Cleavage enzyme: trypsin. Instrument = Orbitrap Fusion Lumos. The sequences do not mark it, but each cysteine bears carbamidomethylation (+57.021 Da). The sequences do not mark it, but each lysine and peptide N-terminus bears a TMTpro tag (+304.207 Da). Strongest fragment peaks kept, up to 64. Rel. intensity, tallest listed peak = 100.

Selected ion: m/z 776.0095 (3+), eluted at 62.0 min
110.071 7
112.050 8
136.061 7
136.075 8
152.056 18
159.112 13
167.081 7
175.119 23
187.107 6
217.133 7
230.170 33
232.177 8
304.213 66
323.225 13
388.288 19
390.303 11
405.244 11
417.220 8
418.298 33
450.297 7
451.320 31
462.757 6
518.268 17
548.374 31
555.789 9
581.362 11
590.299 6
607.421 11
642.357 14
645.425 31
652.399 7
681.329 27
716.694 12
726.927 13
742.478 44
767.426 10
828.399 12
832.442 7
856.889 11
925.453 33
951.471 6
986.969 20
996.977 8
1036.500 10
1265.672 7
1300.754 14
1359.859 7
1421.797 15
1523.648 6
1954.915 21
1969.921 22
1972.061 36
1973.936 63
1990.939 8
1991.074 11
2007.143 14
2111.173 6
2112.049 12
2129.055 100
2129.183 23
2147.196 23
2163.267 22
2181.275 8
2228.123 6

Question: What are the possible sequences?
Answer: LYADS(ph)DS(ph)GEDSDKR
Certainty: 0.99

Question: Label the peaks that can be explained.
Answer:
136.075 → imm. Y
175.119 → y_1
304.213 → y_2++
390.303 → a_1
405.244 → y_4++
418.298 → b_1
462.757 → y_5++
518.268 → y_6-H2O++
555.789 → y_7++
581.362 → b_2
590.299 → y_8-H3PO4++
607.421 → y_2
652.399 → b_3
767.426 → b_4
951.471 → b_6-H3PO4

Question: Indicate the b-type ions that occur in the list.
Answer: b1, b2, b3 and b4.